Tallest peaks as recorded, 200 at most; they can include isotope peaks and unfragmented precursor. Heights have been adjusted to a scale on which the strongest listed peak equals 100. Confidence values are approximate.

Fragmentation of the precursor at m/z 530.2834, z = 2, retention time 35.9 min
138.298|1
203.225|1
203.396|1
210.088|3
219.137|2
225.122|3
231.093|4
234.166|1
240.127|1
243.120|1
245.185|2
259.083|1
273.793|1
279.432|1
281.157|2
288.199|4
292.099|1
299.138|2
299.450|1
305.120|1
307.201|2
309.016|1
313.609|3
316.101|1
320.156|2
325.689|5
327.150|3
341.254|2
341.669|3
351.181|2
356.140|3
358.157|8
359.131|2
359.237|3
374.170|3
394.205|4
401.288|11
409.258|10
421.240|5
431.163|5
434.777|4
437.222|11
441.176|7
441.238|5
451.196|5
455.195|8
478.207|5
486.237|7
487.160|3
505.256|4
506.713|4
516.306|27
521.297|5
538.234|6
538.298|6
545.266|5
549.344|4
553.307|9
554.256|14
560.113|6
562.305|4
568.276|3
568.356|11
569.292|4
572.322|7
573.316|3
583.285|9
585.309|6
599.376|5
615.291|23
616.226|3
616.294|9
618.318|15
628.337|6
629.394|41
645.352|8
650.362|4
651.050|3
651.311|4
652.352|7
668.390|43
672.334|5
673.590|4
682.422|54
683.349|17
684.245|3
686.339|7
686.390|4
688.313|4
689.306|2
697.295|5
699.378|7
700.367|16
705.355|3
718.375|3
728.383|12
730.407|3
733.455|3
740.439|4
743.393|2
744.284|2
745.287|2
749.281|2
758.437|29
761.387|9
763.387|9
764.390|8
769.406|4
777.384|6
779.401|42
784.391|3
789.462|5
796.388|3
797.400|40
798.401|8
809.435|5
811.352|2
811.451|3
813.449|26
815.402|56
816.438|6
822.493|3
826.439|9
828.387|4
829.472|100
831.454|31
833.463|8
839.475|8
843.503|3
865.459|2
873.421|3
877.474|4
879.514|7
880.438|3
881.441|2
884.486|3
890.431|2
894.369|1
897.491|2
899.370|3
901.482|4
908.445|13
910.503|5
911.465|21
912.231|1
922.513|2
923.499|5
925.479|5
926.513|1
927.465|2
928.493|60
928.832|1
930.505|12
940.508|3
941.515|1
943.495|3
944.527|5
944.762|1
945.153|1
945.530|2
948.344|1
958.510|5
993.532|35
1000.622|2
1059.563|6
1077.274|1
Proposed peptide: TEAEIDIRL [0.99]
Modified residues: none; Calculated mass: 1058.5608 Da; Share of listed intensity explained: 26%; From protein: Protein MON2 homolog (MON2, Q7Z3U7); Protein positions: 1566-1574; Organism: Homo sapiens
Fragment assignments: y2 at 288.20; y3 at 401.29; y4 at 516.31; y5 at 629.39; y6 at 758.44; y7 at 829.47; y8 at 958.51; b2 at 231.09; b4 at 431.16; b8 at 928.49; y6-H2O at 740.44; y7-H2O at 811.45; y8-H2O at 940.51; b8-NH3 at 911.47; prec-H2O^2+ at 521.30; prec at 1059.56; int. EID at 358.16; y8-H2O M+1 at 941.52

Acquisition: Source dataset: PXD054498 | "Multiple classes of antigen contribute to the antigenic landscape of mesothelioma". The analysed material came from Homo sapiens. The study maps the HLA class I immunopeptidome of mesothelioma to find candidate vaccine antigens such as cancer-testis antigens, endogenous retrovirus peptides and modified peptides. This deposit holds four pleural effusion cell samples, one per patient with epithelioid mesothelioma, each analysed once; there is no control group. The sample: material: pleural effusion cells; clinical group: epithelioid malignant pleural mesothelioma; extract: HLA class I peptides (W6/32 immunoprecipitation). Measurement was carried out with no protease digestion. For these measurements the instrument was Bruker Daltonics timsTOF series.